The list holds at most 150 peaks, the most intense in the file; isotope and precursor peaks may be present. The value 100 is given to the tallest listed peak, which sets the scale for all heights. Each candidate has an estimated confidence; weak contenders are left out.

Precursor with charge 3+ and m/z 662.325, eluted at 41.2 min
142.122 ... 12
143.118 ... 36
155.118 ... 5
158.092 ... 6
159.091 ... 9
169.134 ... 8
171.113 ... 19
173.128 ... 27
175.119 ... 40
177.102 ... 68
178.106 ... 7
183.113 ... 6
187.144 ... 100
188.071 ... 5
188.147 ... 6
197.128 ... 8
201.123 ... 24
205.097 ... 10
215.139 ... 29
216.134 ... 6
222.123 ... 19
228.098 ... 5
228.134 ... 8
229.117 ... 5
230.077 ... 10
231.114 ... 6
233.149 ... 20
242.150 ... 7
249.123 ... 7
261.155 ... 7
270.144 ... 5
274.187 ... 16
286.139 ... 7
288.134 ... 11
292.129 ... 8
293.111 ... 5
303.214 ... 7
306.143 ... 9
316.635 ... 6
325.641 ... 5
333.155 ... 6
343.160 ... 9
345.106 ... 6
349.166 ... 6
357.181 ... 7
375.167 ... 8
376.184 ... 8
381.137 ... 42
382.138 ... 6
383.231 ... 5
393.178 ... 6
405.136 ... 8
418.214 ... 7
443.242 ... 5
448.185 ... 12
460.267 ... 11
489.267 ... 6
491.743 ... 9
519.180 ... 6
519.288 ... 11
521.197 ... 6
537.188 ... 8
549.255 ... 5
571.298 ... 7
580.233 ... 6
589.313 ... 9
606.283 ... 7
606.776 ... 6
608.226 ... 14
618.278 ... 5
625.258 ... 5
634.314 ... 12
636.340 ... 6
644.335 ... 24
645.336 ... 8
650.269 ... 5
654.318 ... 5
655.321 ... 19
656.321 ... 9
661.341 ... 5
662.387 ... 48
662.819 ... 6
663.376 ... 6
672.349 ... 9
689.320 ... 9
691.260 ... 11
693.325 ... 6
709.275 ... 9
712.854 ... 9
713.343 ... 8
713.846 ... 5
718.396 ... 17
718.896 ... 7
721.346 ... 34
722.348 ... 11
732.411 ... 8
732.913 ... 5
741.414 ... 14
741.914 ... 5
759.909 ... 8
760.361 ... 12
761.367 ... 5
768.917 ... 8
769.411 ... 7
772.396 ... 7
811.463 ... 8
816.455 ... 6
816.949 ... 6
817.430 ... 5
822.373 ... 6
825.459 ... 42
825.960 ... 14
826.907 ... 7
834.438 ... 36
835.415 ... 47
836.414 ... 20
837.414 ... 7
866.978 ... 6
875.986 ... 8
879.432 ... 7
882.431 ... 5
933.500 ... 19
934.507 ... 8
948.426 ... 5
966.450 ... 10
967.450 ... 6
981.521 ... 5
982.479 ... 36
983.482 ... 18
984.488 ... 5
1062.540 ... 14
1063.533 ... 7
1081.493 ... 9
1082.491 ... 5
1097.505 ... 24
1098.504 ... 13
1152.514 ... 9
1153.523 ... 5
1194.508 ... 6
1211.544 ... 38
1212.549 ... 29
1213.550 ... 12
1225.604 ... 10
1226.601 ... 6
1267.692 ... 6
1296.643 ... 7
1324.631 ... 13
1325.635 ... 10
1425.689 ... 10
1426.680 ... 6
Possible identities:
  (cam)-FQDLGAAYEVLSDSEKR: 0.90
Elemental formula: C86H133N23O31
Monoisotopic mass: 1983.9538 Da
Share of listed intensity explained: 22%
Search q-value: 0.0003
From protein: DnaJ homolog subfamily B member 11 (DNAJB11, Q9UBS4)
Neutral mass: 1983.953 Da
Peaks accounted for:
* 177.102 = a1
* 175.119 = y1
* 834.438 = y7
* 721.346 = y6
* 933.500 = y8
* 1062.540 = y9
* 448.185 = b3
* 760.361 = b7
* 634.314 = y5
* 722.348 = y6 iso1
* 519.288 = y4
* 1225.604 = y10
* 205.097 = b1
* 689.320 = b6
* 306.143 = internal-AAY
* 712.854 = y13++
* 934.507 = y8 iso1
* 242.150 = internal-LGA
* 286.139 = internal-DLG
* 303.214 = y2
* 826.907 = y15++
* 178.106 = a1 iso1
* 1296.643 = y11
* 1226.601 = y10 iso1
* 333.155 = b2
* 158.092 = y1-NH3
* 882.431 = y16-NH3++
* 761.367 = b7 iso1

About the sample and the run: The sample derives from Homo sapiens. Sample conditions: strain: HepG2; material: cell lysate; genotype: stable expression of FLAG-tagged CAD; treatment: pull-down with bait FLAG-CAD; extract: anti-FLAG M2 affinity purification, on-bead tryptic digest. Proteolytic enzyme: trypsin. Which instrument and fragmentation? Q Exactive and HCD.